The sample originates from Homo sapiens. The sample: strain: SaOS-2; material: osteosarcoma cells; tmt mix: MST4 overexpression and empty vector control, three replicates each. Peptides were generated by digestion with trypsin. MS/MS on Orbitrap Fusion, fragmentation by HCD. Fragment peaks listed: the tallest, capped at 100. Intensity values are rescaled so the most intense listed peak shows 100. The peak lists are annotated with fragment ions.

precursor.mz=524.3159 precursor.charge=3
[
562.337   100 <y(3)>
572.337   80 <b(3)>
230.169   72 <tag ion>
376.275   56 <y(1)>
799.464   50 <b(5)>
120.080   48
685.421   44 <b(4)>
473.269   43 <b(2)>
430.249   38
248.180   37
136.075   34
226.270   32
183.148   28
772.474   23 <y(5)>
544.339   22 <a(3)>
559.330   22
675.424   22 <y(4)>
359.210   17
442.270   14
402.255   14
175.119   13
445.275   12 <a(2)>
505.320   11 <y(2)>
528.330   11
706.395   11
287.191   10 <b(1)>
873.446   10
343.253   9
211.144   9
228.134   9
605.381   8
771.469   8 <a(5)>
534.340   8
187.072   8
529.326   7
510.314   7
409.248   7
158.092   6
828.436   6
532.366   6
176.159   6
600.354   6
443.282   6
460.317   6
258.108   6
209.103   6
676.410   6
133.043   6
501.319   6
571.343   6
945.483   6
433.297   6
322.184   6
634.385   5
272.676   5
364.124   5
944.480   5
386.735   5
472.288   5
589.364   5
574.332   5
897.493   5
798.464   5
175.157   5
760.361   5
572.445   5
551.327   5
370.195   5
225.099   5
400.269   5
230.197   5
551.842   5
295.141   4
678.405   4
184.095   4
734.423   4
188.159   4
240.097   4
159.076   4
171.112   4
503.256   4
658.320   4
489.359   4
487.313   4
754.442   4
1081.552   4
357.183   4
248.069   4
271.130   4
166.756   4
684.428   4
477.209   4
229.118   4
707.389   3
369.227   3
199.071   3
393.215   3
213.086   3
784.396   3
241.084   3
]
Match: (tmt)-GWVINPLGEK(tmt) [99%]
Mods: a TMT 6/10/11-plex tag on the N-terminus and a TMT 6/10/11-plex tag on K10
Formula: C68[13C]8H121N15[15N]2O18
Calculated monoisotopic mass: 1569.9285 Da
Mass error: -1.6 ppm
Backbone bonds with an ion: 9 of 9
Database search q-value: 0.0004
Organism: Homo sapiens
Neutral mass: 1569.926 Da
Stretches of unproven order: none